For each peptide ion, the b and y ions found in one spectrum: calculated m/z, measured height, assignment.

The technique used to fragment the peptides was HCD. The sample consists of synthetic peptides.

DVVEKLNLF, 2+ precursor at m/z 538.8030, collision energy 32
166.086; 565 "y_1",
215.103; 999 "b_2",
279.170; 201 "y_2",
314.171; 139 "b_3",
393.213; 30 "y_3",
399.721; 9 "b_7 2+",
431.755; 94 "y_7 2+",
443.214; 58 "b_4",
506.297; 58 "y_4",
634.392; 390 "y_5",
684.393; 141 "b_6",
763.435; 647 "y_6",
798.436; 294 "b_7",
862.503; 944 "y_7",
911.520; 104 "b_8"

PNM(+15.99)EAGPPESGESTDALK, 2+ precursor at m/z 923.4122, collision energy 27
147.113; 133 "y_1",
212.103; 186 "b_2",
260.197; 106 "y_2",
331.234; 147 "y_3",
359.138; 237 "b_3",
446.261; 42 "y_4",
488.181; 306 "b_4",
547.309; 46 "y_5",
559.218; 546 "b_5",
615.796; 114 "y_12 2+",
616.240; 299 "b_6",
634.341; 91 "y_6",
713.292; 61 "b_7",
817.864; 133 "y_16 2+",
820.405; 149 "y_8",
874.886; 79 "y_17 2+",
907.437; 214 "y_9",
939.388; 128 "b_9",
1026.420; 58 "b_10",
1036.479; 68 "y_10",
1133.532; 201 "y_11",
1230.585; 959 "y_12",
1287.606; 999 "y_13",
1358.643; 386 "y_14",
1487.686; 156 "y_15",
1515.590; 59 "b_15",
1586.628; 37 "b_16",
1699.712; 51 "b_17"

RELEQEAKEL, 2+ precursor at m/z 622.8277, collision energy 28
132.102; 11 "y_1",
261.145; 39 "y_2",
286.151; 14 "b_2",
328.672; 15 "b_5 2+",
389.239; 126 "y_3",
393.193; 49 "b_6 2+",
399.235; 28 "b_3",
428.712; 20 "b_7 2+",
460.277; 75 "y_4",
492.759; 49 "b_8 2+",
528.278; 80 "b_4",
557.280; 999 "b_9 2+",
589.319; 12 "y_5",
656.336; 102 "b_5",
717.378; 10 "y_6",
785.379; 281 "b_6",
846.420; 4 "y_7",
856.416; 573 "b_7",
959.504; 2 "y_8",
984.511; 186 "b_8",
1088.547; 3 "y_9",
1113.553; 5 "b_9"

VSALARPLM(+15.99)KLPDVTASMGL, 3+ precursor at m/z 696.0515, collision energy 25
132.102; 290 "y_1",
187.108; 176 "b_2",
189.123; 712 "y_2",
258.145; 58 "b_3",
320.164; 167 "y_3",
371.229; 34 "b_4",
407.196; 45 "y_4",
442.266; 24 "b_5",
579.281; 34 "y_6",
598.367; 248 "b_6",
598.863; 41 "b_11 2+",
696.367; 999 "y_13 2+",
704.903; 38 "b_13 2+",
754.437; 62 "b_14 2+",
804.961; 55 "b_15 2+",
808.504; 53 "b_8",
822.944; 43 "y_15 2+",
840.479; 135 "b_16 2+",
858.463; 125 "y_16 2+",
883.995; 341 "b_17 2+",
890.429; 59 "y_9",
915.005; 80 "y_17 2+",
949.516; 255 "b_18 2+",
950.523; 353 "y_18 2+",
955.539; 98 "b_9",
978.026; 220 "b_19 2+",
994.039; 136 "y_19 2+",
1003.513; 22 "y_10",
1196.718; 46 "b_11"

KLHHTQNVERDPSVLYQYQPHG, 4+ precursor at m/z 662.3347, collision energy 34
213.098; 332 "y_2",
242.186; 25 "b_2",
310.151; 999 "y_3",
373.209; 20 "b_6 2+",
379.245; 112 "b_3",
430.230; 30 "b_7 2+",
438.210; 62 "y_4",
446.701; 42 "y_7 2+",
453.569; 35 "b_11 3+",
479.764; 19 "b_8 2+",
503.243; 28 "y_8 2+",
514.931; 109 "b_13 3+",
516.304; 64 "b_4",
547.953; 20 "b_14 3+",
585.648; 21 "b_15 3+",
601.273; 250 "y_5",
679.850; 200 "b_11 2+",
728.376; 37 "b_12 2+",
729.331; 131 "y_6",
771.892; 395 "b_13 2+",
821.426; 605 "b_14 2+",
877.968; 387 "b_15 2+",
892.395; 194 "y_7",
894.439; 40 "y_15 2+",
959.500; 61 "b_16 2+",
1087.564; 51 "b_9"

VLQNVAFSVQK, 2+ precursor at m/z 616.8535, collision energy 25
147.113; 87 "y_1",
213.160; 339 "b_2",
275.171; 99 "y_2",
341.218; 219 "b_3",
374.240; 61 "y_3",
389.727; 6 "y_7 2+",
446.748; 4 "y_8 2+",
455.261; 165 "b_4",
461.272; 313 "y_4",
510.777; 436 "y_9 2+",
554.330; 205 "b_5",
567.319; 152 "y_10 2+",
608.340; 491 "y_5",
625.367; 48 "b_6",
679.377; 999 "y_6",
772.435; 35 "b_7",
778.446; 230 "y_7",
859.467; 13 "b_8",
892.489; 662 "y_8",
958.536; 6 "b_9",
1020.547; 494 "y_9",
1086.594; 11 "b_10",
1133.631; 46 "y_10"

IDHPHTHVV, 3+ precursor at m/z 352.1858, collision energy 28
118.086; 181 "y_1",
217.155; 287 "y_2",
229.118; 79 "b_2",
345.190; 234 "y_6 2+",
354.214; 244 "y_3",
366.177; 217 "b_3",
413.720; 167 "y_7 2+",
419.701; 165 "b_7 2+",
471.233; 456 "y_8 2+",
592.320; 127 "y_5",
600.289; 40 "b_5",
689.373; 999 "y_6",
701.337; 86 "b_6",
838.395; 31 "b_7"

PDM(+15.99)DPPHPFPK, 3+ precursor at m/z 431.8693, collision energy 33
147.113; 150 "y_1",
213.087; 225 "b_2",
244.166; 999 "y_2",
244.647; 67 "y_4 2+",
313.176; 149 "y_5 2+",
360.122; 144 "b_3",
361.703; 154 "y_6 2+",
391.234; 133 "y_3",
403.661; 224 "b_7 2+",
410.229; 769 "y_7 2+",
452.187; 44 "b_8 2+",
467.743; 18 "y_8 2+",
475.149; 648 "b_4",
488.287; 507 "y_4",
525.721; 116 "b_9 2+",
541.260; 8 "y_9 2+",
572.202; 177 "b_5",
598.774; 32 "y_10 2+",
625.346; 78 "y_5",
669.255; 93 "b_6",
722.398; 201 "y_6",
806.314; 74 "b_7",
819.451; 316 "y_7",
934.478; 39 "y_8"

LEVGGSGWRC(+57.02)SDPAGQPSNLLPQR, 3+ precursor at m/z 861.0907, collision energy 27
175.119; 36 "y_1",
243.134; 488 "b_2",
303.178; 10 "y_2",
342.202; 70 "b_3",
399.224; 14 "b_4",
400.230; 496 "y_3",
456.245; 10 "b_5",
462.767; 429 "y_8 2+",
513.314; 136 "y_4",
526.796; 18 "y_9 2+",
626.398; 56 "y_5",
639.352; 150 "y_12 2+",
652.788; 108 "b_12 2+",
701.314; 10 "b_13 2+",
736.833; 57 "b_14 2+",
740.441; 79 "y_6",
765.344; 60 "b_15 2+",
827.473; 108 "y_7",
829.373; 153 "b_16 2+",
898.447; 28 "y_16 2+",
924.526; 999 "y_8",
942.479; 23 "b_9",
991.487; 22 "y_17 2+",
1019.997; 55 "y_18 2+",
1034.979; 23 "b_20 2+",
1052.585; 32 "y_9",
1091.521; 29 "b_21 2+",
1092.024; 93 "y_20 2+",
1109.606; 140 "y_10",
1120.535; 250 "y_21 2+",
1170.069; 242 "y_22 2+",
1180.643; 27 "y_11",
1189.542; 17 "b_11",
1234.590; 18 "y_23 2+",
1277.696; 117 "y_12",
1304.569; 234 "b_12",
1472.659; 36 "b_14",
1529.680; 44 "b_15",
1657.739; 106 "b_16"

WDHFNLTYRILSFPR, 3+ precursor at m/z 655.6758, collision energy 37
175.119; 106 "y_1",
272.172; 92 "y_2",
439.172; 121 "b_3",
444.774; 27 "y_7 2+",
506.272; 104 "y_4",
526.306; 52 "y_8 2+",
576.830; 74 "y_9 2+",
619.356; 130 "y_5",
633.372; 111 "y_10 2+",
690.393; 527 "y_11 2+",
732.440; 138 "y_6",
763.928; 999 "y_12 2+",
832.457; 371 "y_13 2+",
889.970; 180 "y_14 2+"

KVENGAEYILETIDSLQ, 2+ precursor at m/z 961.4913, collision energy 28
147.076; 999 "y_1",
228.171; 25 "b_2",
260.160; 524 "y_2",
347.193; 140 "y_3",
357.213; 110 "b_3",
462.219; 254 "y_4",
575.304; 138 "y_5",
676.351; 266 "y_6",
805.394; 169 "y_7",
891.421; 28 "b_8",
918.478; 264 "y_8",
1031.562; 62 "y_9",
1194.625; 31 "y_10"